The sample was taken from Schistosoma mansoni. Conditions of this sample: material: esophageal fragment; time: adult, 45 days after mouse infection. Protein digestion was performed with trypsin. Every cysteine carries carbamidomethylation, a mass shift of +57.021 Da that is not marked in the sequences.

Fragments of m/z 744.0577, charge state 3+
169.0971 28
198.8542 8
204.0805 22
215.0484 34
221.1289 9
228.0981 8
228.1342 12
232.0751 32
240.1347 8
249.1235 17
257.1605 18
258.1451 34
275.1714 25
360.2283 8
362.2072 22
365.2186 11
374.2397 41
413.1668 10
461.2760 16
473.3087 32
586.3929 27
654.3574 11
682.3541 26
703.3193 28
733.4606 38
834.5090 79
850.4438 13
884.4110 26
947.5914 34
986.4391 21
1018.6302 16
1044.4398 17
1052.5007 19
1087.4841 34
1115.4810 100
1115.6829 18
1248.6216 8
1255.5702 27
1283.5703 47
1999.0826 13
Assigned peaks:
275.1714  y2 +QK
374.2397  y3 +V
473.3087  y4 +V
586.3929  y5 +I
733.4606  y6 +F
834.5090  y7 +T
947.5914  y8 +I
1018.6302  y9 +A
1115.6829  y10 +P
1999.0826  y18
232.0751  b2 +AC
703.3193  b6
986.4391  b9 +PGE
1115.4810  b10 +E
1283.5703  b12 +PA
257.1605  y2-H2O
258.1451  y2-NH3
204.0805  a2
1087.4841  a10
1255.5702  a12
169.0971  PA internal
221.1289  TF-CO internal
228.1342  VQ internal
249.1235  TF internal
360.2283  FIV internal
362.2072  ITF internal
413.1668  PGEE internal
461.2760  TFIV internal
Top hit: ACSDIRPGEEPAITFIVVQK (confident, 99%)
Modified residues: only the fixed ones
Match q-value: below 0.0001
Organism: Schistosoma mansoni
Measured neutral mass: 2229.151 Da